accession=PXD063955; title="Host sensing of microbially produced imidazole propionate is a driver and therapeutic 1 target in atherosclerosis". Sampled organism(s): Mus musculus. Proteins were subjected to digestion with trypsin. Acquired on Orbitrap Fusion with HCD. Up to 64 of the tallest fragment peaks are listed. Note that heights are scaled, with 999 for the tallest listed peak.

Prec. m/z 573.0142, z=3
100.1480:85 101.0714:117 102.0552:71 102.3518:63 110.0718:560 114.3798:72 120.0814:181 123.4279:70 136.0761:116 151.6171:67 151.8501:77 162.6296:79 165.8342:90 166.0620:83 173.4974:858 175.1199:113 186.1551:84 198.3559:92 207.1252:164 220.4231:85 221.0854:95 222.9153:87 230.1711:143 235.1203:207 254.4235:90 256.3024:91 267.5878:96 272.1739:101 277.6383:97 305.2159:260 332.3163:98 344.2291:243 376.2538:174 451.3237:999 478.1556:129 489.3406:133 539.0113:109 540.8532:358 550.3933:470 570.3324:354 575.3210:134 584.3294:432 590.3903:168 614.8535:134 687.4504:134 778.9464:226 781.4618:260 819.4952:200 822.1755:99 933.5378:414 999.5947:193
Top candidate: (tmtpro)-ALTQTGGPHVK(tmtpro) (confidence 0.99)
Mods: a TMTpro tag on the N-terminus and a TMTpro tag on K11 | Elemental formula: C64[13C]14H131N17[15N]4O21 | Precursor error: +1.6 ppm | Backbone bonds with an ion: 9 of 10 | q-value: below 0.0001 | From protein: Filamin-A (Flna, Q8BTM8) | Residues: 1284-1294 | Measured neutral mass: 1716.021 Da | Order taken from the database: none
Assigned peaks: y1 = 451.32, immonium H = 110.07, y2 = 550.39, b9(2+) = 584.33, b7 = 933.54, cleaved tag = 305.22, y3(2+) = 344.23, int. PH = 235.12, b5 = 819.50, y7 = 999.59, b1 = 376.25, b3 = 590.39, int. PH-28 = 207.13, b9-18(2+) = 575.32, y3 = 687.45, y9(2+) = 614.85, b2 = 489.34, immonium Q = 101.07